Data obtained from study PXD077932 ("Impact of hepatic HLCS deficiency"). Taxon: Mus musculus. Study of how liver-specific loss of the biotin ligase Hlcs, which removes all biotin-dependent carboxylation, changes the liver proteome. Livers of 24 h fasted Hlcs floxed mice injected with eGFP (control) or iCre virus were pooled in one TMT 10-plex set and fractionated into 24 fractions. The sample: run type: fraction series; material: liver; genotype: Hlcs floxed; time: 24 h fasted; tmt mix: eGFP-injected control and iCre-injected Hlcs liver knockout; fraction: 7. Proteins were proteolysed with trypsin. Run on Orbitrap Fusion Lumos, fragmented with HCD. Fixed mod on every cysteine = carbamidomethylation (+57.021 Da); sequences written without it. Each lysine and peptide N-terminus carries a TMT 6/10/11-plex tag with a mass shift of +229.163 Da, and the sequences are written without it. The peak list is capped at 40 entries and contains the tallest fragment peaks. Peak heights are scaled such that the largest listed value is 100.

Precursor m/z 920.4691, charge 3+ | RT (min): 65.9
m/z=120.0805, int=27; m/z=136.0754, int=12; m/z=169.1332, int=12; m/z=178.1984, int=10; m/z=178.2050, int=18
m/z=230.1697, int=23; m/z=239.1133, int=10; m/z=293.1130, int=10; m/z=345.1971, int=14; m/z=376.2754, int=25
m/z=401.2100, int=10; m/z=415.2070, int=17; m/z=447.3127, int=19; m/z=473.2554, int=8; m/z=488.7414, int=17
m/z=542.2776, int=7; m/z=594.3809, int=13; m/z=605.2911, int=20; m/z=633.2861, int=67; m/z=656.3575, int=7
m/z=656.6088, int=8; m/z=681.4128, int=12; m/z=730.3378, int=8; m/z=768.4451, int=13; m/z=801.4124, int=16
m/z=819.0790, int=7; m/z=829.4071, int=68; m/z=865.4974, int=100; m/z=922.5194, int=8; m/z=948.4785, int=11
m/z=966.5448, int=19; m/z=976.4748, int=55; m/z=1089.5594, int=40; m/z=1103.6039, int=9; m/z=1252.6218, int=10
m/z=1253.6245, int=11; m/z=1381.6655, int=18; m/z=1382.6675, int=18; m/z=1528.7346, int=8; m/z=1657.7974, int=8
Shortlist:
1. DAGCPVFLYEFQHTPSSFAK [99%]
Modifications: only the fixed ones; Chemical formula: C122[13C]8H189N27[15N]2O35S; Calculated monoisotopic mass: 2758.3831 Da; Intensity explained: 84%; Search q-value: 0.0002
Ions assigned: y6 865.4974, b6 829.4071, b4 633.2861, b7 976.4748, b8 1089.5594, F immonium 120.0805, y1 376.2754, cleaved tag 230.1697, a4 605.2911, y7 966.5448, y2 447.3127, b10 isotope 1382.6675, b10 1381.6655, a6 801.4124, b1 345.1971, y5 768.4451, y3 594.3809, Y immonium 136.0754, y4 681.4128, b9 isotope 1253.6245, a7 948.4785, internal YE 293.1130, b9 1252.6218, internal HT 239.1133, y8 1103.6039, b3 473.2554, b5 730.3378, b11 1528.7346